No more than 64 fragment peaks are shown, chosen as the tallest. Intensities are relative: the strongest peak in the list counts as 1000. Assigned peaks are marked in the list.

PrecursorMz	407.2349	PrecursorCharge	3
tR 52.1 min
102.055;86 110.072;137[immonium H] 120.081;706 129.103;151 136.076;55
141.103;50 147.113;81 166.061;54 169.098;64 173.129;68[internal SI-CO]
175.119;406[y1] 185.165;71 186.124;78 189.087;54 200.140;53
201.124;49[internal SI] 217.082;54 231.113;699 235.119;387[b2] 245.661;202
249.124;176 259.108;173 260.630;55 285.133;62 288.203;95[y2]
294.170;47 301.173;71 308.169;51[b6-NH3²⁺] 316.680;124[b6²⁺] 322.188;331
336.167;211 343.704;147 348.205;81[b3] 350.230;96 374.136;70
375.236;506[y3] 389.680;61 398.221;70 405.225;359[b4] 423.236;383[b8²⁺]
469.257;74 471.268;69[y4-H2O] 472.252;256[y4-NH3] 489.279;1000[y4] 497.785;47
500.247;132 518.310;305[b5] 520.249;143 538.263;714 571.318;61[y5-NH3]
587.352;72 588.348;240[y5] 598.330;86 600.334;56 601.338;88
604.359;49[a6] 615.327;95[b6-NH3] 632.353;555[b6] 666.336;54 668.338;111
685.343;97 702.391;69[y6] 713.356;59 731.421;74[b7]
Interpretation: PHIGINVNSIR
P(correct): 0.99
Next best: n/a
PTMs: none
Chemical formula: C53H90N18O15
Calculated monoisotopic mass: 1218.6833 Da
Mass error: -0.4 ppm
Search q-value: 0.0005
Cleavage: one end was not made by the enzyme
Residues whose order the peaks leave open: P1-H2

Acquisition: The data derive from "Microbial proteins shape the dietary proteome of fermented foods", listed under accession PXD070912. Metaproteomic survey of 17 fermented foods, each analysed in triplicate, to measure how much microbial protein contributes to the food proteome. This subset holds three tempeh runs. The sample: material: tempeh; extract: SDS lysate, S-Trap tryptic peptides. Proteolysis was carried out with trypsin. Instrument and fragmentation method: Orbitrap Exploris 480, HCD.